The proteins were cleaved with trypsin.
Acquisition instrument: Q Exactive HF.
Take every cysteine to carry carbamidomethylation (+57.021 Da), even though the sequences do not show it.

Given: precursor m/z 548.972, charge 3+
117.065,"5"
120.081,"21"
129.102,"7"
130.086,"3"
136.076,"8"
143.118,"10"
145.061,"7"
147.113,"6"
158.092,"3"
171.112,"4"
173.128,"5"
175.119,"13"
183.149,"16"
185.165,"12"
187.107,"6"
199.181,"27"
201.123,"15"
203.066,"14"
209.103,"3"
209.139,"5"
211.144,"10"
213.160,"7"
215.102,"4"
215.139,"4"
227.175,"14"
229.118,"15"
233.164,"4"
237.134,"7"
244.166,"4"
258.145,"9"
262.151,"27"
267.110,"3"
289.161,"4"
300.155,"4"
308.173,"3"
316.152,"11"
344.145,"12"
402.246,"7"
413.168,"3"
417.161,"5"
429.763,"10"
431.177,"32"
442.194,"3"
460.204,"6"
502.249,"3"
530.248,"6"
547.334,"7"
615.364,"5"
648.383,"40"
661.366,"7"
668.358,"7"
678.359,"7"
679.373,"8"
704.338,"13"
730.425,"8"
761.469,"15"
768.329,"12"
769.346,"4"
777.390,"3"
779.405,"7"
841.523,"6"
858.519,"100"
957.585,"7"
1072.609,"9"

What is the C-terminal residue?
Lysine (K).

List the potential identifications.
1. SGISDIDVPITFRPK 99%

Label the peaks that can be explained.
858.519 -> y7 | 648.383 -> y5 | 431.177 -> int SDID | 120.081 -> Imm-F | 761.469 -> y6 | 344.145 -> int DID | 316.152 -> int ISD | 429.763 -> y7++ | 258.145 -> b3 | 1072.609 -> y9 | 145.061 -> b2 | 129.102 -> y1-H2O | 547.334 -> y4 | 957.585 -> y8 | 147.113 -> y1 | 460.204 -> b5 | 615.364 -> int PITFR | 117.065 -> a2 | 244.166 -> y2 | 130.086 -> y1-NH3 | 442.194 -> b5-H2O